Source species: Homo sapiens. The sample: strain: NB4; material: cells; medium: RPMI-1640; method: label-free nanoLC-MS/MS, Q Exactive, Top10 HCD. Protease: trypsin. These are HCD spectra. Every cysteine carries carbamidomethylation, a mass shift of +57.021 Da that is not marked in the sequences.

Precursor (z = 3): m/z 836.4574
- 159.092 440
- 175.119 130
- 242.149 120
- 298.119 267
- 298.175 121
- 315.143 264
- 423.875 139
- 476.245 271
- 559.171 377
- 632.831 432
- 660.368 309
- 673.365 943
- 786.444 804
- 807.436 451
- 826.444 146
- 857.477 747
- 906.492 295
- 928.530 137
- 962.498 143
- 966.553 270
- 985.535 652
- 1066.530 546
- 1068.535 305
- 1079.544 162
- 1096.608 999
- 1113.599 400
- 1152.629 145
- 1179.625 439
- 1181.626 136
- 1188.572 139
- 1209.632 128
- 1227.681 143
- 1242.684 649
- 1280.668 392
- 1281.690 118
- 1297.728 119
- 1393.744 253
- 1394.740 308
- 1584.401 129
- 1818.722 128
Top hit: WQSSSPRPVALALQQALGQELAR via the M+1 peak, 0.90
Modifications: none
Chemical formula: C110H180N34O33
Calculated monoisotopic mass: 2505.3452 Da
Bond coverage: 9 of 22
Source protein: Integrator complex subunit 1 (INTS1, Q8N201)
Residues whose order the peaks leave open: W1-Q2, S3-L11, G18-A22
Interpreted peaks:
| m/z | ion |
|---|---|
| 175.12 | y1 |
| 673.37 | y6 |
| 786.44 | y7 |
| 857.48 | y8 |
| 985.54 | y9 |
| 1113.60 | y10 |
| 1297.73 | y12 |
| 1096.61 | y21++ |
| 315.14 | b2 |
| 1209.63 | b11 |
| 1280.67 | b12 |
| 1393.74 | b13 |
| 298.12 | b2-NH3 |
| 242.15 | int. LQ |
| 159.09 | imm W |
| 1394.74 | b13 isotope |